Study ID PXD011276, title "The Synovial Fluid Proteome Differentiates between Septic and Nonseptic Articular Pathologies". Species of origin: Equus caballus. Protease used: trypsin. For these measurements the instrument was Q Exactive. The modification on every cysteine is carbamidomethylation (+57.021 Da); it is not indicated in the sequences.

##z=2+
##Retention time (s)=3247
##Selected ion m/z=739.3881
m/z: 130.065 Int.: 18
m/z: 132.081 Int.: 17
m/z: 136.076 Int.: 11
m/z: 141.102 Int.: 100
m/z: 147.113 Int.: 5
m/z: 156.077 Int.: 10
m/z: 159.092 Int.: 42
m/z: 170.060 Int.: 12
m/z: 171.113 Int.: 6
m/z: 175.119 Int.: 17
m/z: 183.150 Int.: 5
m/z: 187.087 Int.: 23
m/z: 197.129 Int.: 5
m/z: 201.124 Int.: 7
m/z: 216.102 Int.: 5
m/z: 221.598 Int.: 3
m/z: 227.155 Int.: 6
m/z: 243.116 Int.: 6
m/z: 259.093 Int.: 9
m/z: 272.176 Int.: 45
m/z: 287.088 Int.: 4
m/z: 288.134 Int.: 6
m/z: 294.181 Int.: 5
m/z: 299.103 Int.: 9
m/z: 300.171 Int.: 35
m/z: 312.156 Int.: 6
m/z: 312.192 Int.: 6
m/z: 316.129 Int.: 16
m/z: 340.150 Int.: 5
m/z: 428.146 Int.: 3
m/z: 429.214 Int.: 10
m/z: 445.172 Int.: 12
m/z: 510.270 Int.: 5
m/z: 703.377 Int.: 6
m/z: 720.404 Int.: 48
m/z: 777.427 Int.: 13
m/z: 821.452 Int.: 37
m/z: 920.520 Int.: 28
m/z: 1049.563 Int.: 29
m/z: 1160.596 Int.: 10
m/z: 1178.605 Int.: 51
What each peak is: [(175.119, "y1"), (510.270, "y4"), (720.404, "y6"), (821.452, "y7"), (920.520, "y8"), (1049.563, "y9"), (1178.605, "y10"), (300.171, "b2"), (429.214, "b3"), (703.377, "y6-NH3"), (1160.596, "y10-H2O"), (272.176, "a2"), (201.124, "VT internal"), (259.093, "EE internal"), (288.134, "WE-CO internal"), (294.181, "TPL-H2O internal"), (312.192, "TPL internal"), (316.129, "WE internal"), (445.172, "WEE internal"), (159.092, "immonium W")]
Likeliest peptide: IWEEVTPLTFSR
Conf.: secure
Modified residues: none
Explained intensity: 61%
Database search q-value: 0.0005
Observed mass: 1476.762 Da
Order taken from the database: I1-W2, P7-L8, T9-S11